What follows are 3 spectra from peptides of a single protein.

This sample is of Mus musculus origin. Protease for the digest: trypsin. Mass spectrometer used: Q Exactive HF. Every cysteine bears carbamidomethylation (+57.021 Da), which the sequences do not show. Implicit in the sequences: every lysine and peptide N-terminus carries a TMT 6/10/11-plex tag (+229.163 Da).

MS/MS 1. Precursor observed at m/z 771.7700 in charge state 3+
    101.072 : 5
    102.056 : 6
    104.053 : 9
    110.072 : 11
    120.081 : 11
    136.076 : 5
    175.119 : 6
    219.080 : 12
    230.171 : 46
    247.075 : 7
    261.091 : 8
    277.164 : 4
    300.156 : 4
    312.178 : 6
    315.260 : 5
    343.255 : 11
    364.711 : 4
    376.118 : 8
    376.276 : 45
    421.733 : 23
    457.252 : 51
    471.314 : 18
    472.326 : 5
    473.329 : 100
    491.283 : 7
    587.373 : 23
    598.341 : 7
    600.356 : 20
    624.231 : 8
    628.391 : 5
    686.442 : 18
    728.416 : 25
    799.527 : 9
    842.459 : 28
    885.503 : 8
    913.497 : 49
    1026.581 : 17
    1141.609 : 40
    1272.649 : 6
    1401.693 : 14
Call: LQEQNAIDMEIIVNPK
ID confidence: 99%
Interpreted peaks:
Q immonium 101.072
E immonium 102.056
M immonium 104.053
internal-DM-28 219.080
whole tag 230.171
internal-DM 247.075
internal-ME 261.091
internal-AID 300.156
a1 315.260
b1 343.255
internal-DME 376.118
y1 376.276
b2 471.314
y2 473.329
y3 587.373
b3 600.356
y4 686.442
b4 728.416
y5 799.527
b5 842.459
a6 885.503
b6 913.497
b7 1026.581
b8 1141.609
b9 1272.649
b10 1401.693

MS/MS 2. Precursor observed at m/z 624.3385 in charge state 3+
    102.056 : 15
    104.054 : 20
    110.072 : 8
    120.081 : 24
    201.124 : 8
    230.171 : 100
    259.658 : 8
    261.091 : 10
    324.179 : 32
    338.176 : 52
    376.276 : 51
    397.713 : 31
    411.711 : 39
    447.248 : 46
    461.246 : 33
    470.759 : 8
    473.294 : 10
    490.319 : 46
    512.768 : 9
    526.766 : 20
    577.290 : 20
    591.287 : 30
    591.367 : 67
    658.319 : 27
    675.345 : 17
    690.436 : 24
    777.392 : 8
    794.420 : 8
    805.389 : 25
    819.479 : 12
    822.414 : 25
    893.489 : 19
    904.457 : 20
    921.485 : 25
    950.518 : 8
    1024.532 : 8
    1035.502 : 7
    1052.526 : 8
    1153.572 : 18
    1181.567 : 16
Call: RCEFVMEVTNK
ID confidence: 99%
Interpreted peaks:
E immonium 102.056
M immonium 104.054
F immonium 120.081
internal-VT 201.124
whole tag 230.171
internal-ME 261.091
b3^2 338.176
y1 376.276
b4^2 411.711
b5^2 461.246
y2-17 473.294
y2 490.319
b6^2 526.766
b7^2 591.287
y3 591.367
b3-17 658.319
b3 675.345
y4 690.436
a4 794.420
b4-17 805.389
y5 819.479
b4 822.414
a5 893.489
b5-17 904.457
b5 921.485
y6 950.518
a6 1024.532
b6-17 1035.502
b6 1052.526
a7 1153.572
b7 1181.567

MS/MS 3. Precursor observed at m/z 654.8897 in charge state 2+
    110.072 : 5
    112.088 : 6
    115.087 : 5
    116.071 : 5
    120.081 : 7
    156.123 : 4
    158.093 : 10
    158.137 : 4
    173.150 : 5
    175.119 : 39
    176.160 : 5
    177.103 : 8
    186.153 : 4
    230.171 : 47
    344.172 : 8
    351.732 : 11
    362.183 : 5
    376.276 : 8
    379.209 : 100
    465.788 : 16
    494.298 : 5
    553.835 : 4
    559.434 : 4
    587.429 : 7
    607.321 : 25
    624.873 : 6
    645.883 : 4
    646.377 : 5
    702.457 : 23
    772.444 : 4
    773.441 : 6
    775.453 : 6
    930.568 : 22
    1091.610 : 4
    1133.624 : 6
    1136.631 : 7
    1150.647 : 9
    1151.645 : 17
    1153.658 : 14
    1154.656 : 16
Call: KDLDGFR
ID confidence: 99%
Interpreted peaks:
R-17 immonium 112.088
F immonium 120.081
y1-17 158.093
y1 175.119
whole tag 230.171
y3-17 362.183
y3 379.209
b4^2 465.788
b5^2 494.298
a1 559.434
b1 587.429
y5 607.321
p-18^2 645.883
p-17^2 646.377
b2 702.457
b4 930.568

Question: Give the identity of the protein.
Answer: UTP--glucose-1-phosphate uridylyltransferase (Ugp2, Q91ZJ5).

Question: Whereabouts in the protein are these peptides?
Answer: KDLDGFR (53-59), RCEFVMEVTNK (275-285), LQEQNAIDMEIIVNPK (342-357).

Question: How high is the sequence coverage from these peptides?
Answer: They account for 34 of the protein's 508 residues (7%).